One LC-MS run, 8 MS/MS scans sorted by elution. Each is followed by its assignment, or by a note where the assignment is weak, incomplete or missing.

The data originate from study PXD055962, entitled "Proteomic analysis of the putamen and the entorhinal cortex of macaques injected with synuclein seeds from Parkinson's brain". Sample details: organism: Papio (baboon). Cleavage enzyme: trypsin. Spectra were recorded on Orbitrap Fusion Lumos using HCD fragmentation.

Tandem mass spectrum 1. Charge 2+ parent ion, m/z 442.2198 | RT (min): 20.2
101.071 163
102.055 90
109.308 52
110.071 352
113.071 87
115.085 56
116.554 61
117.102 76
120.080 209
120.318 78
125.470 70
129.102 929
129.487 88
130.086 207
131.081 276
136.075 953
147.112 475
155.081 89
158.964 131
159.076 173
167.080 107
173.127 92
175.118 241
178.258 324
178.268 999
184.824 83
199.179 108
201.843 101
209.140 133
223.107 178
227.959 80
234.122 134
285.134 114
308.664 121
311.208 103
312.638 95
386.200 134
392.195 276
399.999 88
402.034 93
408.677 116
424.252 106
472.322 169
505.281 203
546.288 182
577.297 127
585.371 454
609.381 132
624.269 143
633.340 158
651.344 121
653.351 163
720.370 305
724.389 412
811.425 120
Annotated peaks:
147.112 y1
505.281 y4
633.340 y5
720.370 y6
129.102 y1-H2O
130.086 y1-NH3
308.664 y5-NH3++
223.107 a2
101.071 immonium Q
136.075 immonium Y
Top candidate: YSQQMVK (prob. 0.45); else YSQIC[+71.0371]AK (prob. 0.35); else anything else (prob. 0.20)

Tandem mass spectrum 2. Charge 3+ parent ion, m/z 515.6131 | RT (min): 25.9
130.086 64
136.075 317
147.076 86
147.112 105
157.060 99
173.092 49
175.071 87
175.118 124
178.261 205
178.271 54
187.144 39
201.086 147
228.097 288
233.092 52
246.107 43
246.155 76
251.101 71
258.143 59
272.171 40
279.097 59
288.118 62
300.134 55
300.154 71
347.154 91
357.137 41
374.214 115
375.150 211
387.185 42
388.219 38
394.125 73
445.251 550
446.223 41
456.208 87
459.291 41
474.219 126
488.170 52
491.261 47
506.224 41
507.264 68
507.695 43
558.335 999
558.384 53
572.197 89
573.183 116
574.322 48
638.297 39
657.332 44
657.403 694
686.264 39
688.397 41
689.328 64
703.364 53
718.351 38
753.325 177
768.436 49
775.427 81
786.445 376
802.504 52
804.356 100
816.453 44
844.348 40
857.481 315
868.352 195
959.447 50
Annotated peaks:
147.112 y1
688.397 y6
775.427 y7
388.219 y7++
130.086 y1-NH3
Top candidate: NLKEDGISAAK[+57.0215]DVK (prob. 0.35); else anything else (prob. 0.65)

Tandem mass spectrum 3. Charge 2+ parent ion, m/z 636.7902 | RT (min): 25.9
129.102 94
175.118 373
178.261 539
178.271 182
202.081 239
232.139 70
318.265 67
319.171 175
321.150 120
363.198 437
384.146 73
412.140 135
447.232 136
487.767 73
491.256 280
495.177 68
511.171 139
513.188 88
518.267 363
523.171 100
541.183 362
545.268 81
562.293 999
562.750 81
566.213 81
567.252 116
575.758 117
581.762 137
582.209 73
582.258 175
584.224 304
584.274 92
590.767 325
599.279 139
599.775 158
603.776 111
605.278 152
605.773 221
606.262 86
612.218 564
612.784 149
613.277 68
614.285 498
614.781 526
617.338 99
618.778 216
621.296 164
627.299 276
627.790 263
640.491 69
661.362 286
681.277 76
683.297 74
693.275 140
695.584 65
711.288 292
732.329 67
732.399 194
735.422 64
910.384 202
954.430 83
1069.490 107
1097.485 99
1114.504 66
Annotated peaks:
175.118 y1
363.198 y3
491.256 y4
562.293 y5
661.362 y6
732.399 y7
202.081 b2
541.183 b5
612.218 b6
711.288 b7
910.384 b9
545.268 y5-NH3
584.274 y11-H2O++
523.171 b5-H2O
693.275 b7-H2O
513.188 a5
584.224 a6
683.297 a7
627.790 precursor-H2O++
Top candidate: SNVSEAVAQSTR + an aluminium ion in place of three protons (+23.958 Da) (site open) (prob. 0.90)

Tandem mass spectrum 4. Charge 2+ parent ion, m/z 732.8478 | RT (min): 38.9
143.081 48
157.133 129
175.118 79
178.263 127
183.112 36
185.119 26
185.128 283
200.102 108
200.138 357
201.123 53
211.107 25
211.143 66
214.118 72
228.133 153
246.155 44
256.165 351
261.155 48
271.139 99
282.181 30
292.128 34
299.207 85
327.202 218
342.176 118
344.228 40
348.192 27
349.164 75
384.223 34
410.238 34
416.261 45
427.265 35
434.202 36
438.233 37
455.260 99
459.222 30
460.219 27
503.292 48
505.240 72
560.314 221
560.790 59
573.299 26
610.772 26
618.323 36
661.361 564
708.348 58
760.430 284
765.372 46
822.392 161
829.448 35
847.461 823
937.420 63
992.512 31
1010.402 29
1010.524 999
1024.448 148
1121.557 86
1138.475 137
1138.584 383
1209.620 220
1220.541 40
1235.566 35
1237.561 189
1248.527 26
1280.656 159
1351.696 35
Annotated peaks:
175.118 y1
349.164 y2
708.348 y5
765.372 y6
822.392 y7
937.420 y8
1024.448 y9
1237.561 y11
228.133 b2
327.202 b3
1220.541 y11-NH3
610.772 y11-NH3++
211.107 b2-NH3
200.138 a2
299.207 a3
Top candidate: NIVNSDGGPYVC[+71.0371]R (prob. 0.75); else anything else (prob. 0.25)

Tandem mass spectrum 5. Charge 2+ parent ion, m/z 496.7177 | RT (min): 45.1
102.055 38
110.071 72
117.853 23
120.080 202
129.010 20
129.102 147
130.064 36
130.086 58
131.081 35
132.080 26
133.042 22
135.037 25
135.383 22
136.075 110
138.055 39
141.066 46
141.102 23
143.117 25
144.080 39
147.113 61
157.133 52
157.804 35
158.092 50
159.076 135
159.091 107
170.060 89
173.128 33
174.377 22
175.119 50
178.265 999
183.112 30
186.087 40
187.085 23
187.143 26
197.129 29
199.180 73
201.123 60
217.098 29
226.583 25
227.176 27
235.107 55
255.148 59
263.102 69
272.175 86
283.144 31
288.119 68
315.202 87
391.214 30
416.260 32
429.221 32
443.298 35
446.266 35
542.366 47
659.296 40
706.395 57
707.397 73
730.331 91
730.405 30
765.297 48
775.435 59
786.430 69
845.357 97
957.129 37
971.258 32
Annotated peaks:
175.119 y1
659.296 y4
730.331 y5
845.357 y6
263.102 b2
158.092 y1-NH3
235.107 a2
120.080 immonium F
136.075 immonium Y
Top candidate: FDAYC[+71.0371]FR (prob. 0.65); else anything else (prob. 0.35)

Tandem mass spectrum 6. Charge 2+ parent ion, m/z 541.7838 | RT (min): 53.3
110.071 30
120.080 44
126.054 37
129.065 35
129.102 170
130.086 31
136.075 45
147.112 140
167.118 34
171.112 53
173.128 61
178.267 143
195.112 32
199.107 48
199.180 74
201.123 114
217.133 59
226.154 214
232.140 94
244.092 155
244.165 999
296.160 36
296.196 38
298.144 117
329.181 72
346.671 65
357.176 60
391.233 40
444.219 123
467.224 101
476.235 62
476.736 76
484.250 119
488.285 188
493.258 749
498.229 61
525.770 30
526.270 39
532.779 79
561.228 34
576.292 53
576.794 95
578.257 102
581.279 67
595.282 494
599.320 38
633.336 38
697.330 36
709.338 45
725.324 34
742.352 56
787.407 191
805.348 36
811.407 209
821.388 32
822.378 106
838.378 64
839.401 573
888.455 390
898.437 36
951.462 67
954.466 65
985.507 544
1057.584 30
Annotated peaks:
147.112 y1
244.165 y2
391.233 y3
488.285 y4
787.407 y7
888.455 y8
985.507 y9
493.258 y9++
195.112 b2
296.160 b3
467.224 b5
595.282 b6
839.401 b8
129.102 y1-H2O
130.086 y1-NH3
226.154 y2-H2O
599.320 y5-NH3
484.250 y9-H2O++
578.257 b6-NH3
821.388 b8-H2O
822.378 b8-NH3
167.118 a2
811.407 a8
532.779 precursor-H2O++
171.112 PT-CO internal
199.107 PT internal
498.229 PTGNQ internal
120.080 immonium F
Top candidate: PPTGNQPFPK (prob. 0.99)
Intensity explained: 72%; Bond coverage: 8 of 9; Order taken from the database: G4-N5

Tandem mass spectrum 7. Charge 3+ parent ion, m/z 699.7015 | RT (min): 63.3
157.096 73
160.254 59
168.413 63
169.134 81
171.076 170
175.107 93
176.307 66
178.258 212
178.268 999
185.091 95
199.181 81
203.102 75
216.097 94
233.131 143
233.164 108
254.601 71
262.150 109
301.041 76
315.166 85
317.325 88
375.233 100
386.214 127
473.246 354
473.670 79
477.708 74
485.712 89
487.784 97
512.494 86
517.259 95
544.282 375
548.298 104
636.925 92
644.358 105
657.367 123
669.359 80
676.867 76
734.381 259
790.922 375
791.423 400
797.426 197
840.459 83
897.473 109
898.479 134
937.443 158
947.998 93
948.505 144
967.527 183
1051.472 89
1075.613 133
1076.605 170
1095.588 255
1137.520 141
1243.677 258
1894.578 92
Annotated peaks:
262.150 y2
375.233 y3
797.426 y6
967.527 y8
1095.588 y10
548.298 y10++
734.381 y14++
790.922 y15++
840.459 y16++
897.473 y17++
947.998 y18++
203.102 b2
517.259 b5
185.091 b2-H2O
669.359 b7-H2O
175.107 a2
315.166 TNV internal
791.423 y15++ isotope
948.505 y18++ isotope
Top candidate: TTTNVLGDSLGAGIVEH[+57.0215]LSR (prob. 0.65); else TTTNVLGDSLGAGIVE[+57.0215]HLSR (prob. 0.10); else anything else (prob. 0.25)

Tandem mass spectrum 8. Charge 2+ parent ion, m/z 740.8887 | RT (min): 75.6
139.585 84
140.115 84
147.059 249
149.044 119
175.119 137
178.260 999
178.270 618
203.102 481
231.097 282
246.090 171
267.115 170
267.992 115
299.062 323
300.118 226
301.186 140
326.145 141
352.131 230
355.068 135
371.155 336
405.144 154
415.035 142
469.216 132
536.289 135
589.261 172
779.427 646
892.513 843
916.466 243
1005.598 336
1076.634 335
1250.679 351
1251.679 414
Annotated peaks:
779.427 y7
892.513 y8
1005.598 y9
1076.634 y10
1250.679 y11
231.097 b2
405.144 b3
589.261 b5
203.102 a2
246.090 C[+71.0371]A internal
1251.679 y11 isotope
Top candidate: TEC[+71.0371]ALLGFVTDLK (prob. 0.40); else anything else (prob. 0.60)